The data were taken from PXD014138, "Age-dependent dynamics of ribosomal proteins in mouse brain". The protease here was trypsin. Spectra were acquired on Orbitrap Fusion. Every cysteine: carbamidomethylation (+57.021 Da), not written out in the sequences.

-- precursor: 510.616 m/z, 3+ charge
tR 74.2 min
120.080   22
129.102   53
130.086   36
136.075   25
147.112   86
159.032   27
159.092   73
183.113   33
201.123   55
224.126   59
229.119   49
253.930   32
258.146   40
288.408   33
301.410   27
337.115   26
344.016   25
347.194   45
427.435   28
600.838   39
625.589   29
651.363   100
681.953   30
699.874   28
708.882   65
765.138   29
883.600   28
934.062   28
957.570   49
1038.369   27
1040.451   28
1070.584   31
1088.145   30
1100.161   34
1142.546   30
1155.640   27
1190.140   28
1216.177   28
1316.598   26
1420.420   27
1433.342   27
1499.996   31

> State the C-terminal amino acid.
Lysine (K).

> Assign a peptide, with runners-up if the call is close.
IDTGWLDRLIAEK [0.99]

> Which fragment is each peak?
129.102 is y1-H2O; 130.086 is y1-NH3; 147.112 is y1; 159.092 is immonium W; 201.123 is a2; 229.119 is b2; 258.146 is y2-H2O; 347.194 is y3; 600.838 is y10 2+; 651.363 is y11 2+; 699.874 is y12-H2O 2+; 708.882 is y12 2+; 957.570 is y8; 1070.584 is b9

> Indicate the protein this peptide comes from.
Acetyl-CoA carboxylase 1 (Acaca, Q5SWU9), residues 607 to 619.